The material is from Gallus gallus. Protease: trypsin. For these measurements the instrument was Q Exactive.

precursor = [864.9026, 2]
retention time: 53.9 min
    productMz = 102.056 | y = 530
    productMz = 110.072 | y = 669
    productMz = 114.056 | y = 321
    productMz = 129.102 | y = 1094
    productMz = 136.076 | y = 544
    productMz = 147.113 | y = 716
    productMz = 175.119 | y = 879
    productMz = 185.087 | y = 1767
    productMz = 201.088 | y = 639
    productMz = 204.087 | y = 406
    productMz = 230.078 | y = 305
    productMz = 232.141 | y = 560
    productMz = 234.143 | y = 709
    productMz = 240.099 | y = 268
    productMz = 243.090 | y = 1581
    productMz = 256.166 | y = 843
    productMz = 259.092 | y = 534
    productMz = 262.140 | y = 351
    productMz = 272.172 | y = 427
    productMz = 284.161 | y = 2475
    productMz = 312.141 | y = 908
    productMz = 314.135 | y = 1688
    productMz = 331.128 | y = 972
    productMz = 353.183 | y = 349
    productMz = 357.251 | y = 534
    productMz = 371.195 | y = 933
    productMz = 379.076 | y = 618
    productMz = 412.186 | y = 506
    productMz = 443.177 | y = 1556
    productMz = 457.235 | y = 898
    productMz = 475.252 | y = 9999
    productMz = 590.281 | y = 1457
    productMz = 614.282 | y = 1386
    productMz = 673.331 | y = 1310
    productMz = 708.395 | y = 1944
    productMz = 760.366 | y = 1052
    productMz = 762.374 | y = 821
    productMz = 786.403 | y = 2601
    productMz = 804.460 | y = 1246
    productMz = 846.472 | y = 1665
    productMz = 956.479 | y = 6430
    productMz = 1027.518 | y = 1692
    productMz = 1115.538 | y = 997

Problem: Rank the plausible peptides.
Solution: [+42.0106]-AAVSNESQNPVDPGSSK
ID confidence: high
Also possible: -

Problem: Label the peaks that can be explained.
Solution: y1 = 147.113, y2 = 234.143, y5 = 475.252, y6 = 590.281, y8 = 786.403, y11 = 1115.538, b1 = 114.056, b3 = 284.161, b4 = 371.195, b6 = 614.282, y1-H2O = 129.102, y5-H2O = 457.235, b4-H2O = 353.183, a3 = 256.166, int(SNE) = 331.128, immonium E = 102.056

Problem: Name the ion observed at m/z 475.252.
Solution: The ion observed at m/z 475.252 is y5. It represents the last 5 residues (PGSSK), charge 1+.

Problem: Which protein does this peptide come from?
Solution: Ubiquitin-like modifier-activating enzyme ATG7 (ATG7, Q5ZKY2), residues 2 to 18.